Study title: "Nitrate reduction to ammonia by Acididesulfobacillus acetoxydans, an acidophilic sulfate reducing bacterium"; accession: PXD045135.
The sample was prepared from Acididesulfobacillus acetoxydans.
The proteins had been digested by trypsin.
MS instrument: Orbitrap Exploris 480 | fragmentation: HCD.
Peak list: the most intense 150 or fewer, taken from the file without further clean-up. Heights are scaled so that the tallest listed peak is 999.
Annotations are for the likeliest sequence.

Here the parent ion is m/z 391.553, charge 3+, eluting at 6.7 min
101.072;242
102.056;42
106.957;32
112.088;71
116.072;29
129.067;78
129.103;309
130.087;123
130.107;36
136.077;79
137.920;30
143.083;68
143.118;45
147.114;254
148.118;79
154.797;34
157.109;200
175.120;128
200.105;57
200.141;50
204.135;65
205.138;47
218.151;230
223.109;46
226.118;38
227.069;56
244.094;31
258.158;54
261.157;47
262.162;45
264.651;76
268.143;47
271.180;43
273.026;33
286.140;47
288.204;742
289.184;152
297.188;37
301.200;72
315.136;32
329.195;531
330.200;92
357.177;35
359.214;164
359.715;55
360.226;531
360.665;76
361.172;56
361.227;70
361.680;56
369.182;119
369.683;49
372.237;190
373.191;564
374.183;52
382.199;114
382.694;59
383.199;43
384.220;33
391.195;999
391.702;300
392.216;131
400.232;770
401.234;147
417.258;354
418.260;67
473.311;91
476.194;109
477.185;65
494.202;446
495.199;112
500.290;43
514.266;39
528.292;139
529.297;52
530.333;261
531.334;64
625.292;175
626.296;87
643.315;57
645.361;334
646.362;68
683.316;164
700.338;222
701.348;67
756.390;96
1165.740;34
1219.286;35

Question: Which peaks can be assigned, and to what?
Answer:
101.07  Q immonium
112.09  R-17 immonium
129.10  y1-18
130.09  y1-17
130.11  y1-18 iso1
143.08  internal-AA
147.11  y1
148.12  y1 iso1
200.11  internal-AQ
200.14  y2-18
218.15  y2
244.09  internal-QD
258.16  b2
264.65  b5^2
271.18  y3-18
286.14  internal-DGL
301.20  a3
329.20  b3
330.20  b3 iso1
357.18  internal-DGLA
360.23  y4
361.23  y4 iso1
372.24  a4
400.23  b4
401.23  b4 iso1
473.31  y5
528.29  b5
529.30  b5 iso1
530.33  y6
531.33  y6 iso1
643.32  b6
645.36  y7
646.36  y7 iso1
683.32  b7-17
700.34  b7
701.35  b7 iso1
756.39  y8-17

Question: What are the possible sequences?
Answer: RTAAQDGLAAAK, 0.99